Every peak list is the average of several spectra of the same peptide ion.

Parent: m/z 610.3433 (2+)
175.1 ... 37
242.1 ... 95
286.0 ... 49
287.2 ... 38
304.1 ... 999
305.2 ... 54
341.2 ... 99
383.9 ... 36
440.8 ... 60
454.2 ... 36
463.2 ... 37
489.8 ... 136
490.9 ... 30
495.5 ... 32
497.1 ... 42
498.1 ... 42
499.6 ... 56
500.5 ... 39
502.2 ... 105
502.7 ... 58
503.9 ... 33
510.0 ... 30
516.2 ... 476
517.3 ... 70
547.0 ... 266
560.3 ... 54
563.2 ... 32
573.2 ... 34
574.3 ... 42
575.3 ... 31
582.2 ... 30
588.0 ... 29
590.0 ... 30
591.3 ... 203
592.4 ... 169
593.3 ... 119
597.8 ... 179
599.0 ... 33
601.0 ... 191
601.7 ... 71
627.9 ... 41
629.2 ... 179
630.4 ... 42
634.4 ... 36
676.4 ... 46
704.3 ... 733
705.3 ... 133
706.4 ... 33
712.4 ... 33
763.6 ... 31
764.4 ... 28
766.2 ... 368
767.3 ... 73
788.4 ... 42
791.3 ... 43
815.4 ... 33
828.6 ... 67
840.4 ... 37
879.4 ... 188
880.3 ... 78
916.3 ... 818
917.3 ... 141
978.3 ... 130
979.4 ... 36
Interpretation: LQVLHIPDER
Chance of being right: 99%
Bond coverage: 7 of 9
Protein: Peptide deformylase (def, P0A6K3)
Organism: Escherichia coli
Ion assignments: {"y1": 175.1, "b2": 242.1, "y2-18": 286.0, "y2": 304.1, "b3": 341.2, "b4": 454.2, "y8^2": 489.8, "y4-18": 498.1, "y4": 516.2, "y4 13C": 517.3, "b5-18": 573.2, "b5-17": 574.3, "b5": 591.3, "y5": 629.2, "a6": 676.4, "b6": 704.3, "b6 13C": 705.3, "y6": 766.2, "y6 13C": 767.3, "y7": 879.4, "y7 13C": 880.3, "b8": 916.3, "b8 13C": 917.3, "y8": 978.3, "y8 13C": 979.4}

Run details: The sample was prepared from Escherichia coli. For these spectra the fragmentation method was CID. Low-resolution MS/MS; allow 0.5 m/z on fragment masses.